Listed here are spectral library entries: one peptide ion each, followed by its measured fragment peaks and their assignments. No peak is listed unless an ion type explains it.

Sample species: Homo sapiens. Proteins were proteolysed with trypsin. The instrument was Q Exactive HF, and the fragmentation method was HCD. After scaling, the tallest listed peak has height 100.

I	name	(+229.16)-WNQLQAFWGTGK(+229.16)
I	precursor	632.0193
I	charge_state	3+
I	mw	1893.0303
120.081 | 70 [Imm-F]
159.092 | 80 [Imm-W]
172.108 | 3 [internal QA-CO]
200.103 | 3 [internal QA]
230.170 | 64 [tag ion]
242.150 | 5 [internal QL]
287.182 | 4 [y(4)-H2O²⁺]
376.276 | 20 [y(1)]
388.255 | 5 [a(1)]
416.249 | 18 [b(1)]
433.297 | 42 [y(2)]
502.297 | 4 [a(2)]
530.293 | 35 [b(2)]
534.345 | 24 [y(3)]
573.356 | 16 [y(4)-H2O]
591.366 | 70 [y(4)]
630.356 | 20 [a(3)]
641.324 | 5 [b(3)-NH3]
658.351 | 100 [b(3)]
743.440 | 12 [a(4)]
759.435 | 7 [y(5)-H2O]
771.435 | 42 [b(4)]
777.446 | 21 [y(5)]
871.499 | 8 [a(5)]
882.468 | 3 [b(5)-NH3]
899.494 | 42 [b(5)]
924.514 | 4 [y(6)]
942.537 | 6 [a(6)]
970.531 | 24 [b(6)]
1089.605 | 4 [a(7)]
1117.599 | 5 [b(7)]
$$$$
Posterior probability: 99%

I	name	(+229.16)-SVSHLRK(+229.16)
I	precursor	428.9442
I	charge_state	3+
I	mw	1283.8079
110.072 | 100 [Imm-H]
197.103 | 4 [internal SH-CO]
225.098 | 9 [internal SH]
230.170 | 100 [tag ion]
251.150 | 4 [internal HL]
289.207 | 4 [a(1)]
311.679 | 6 [b(4)-H2O²⁺]
317.202 | 20 [b(1)]
320.684 | 15 [b(4)²⁺]
323.234 | 4 [y(3)²⁺]
376.276 | 39 [y(1)]
383.251 | 9 [y(4)-NH3²⁺]
388.276 | 9 [a(2)]
416.271 | 25 [b(2)]
423.267 | 11 [p-NH3³⁺]
426.766 | 5 [y(5)-NH3²⁺]
435.280 | 5 [y(5)²⁺]
446.763 | 4 [b(6)-NH3²⁺]
455.277 | 7 [b(6)²⁺]
475.308 | 8 [a(3)]
484.814 | 4 [y(6)²⁺]
485.293 | 18 [b(3)-H2O]
503.303 | 61 [b(3)]
515.351 | 24 [y(2)-NH3]
612.367 | 13 [a(4)]
622.351 | 5 [b(4)-H2O]
628.435 | 27 [y(3)-NH3]
640.362 | 22 [b(4)]
753.448 | 4 [b(5)]
765.493 | 4 [y(4)-NH3]
852.525 | 5 [y(5)-NH3]
$$$$
Posterior probability: 99%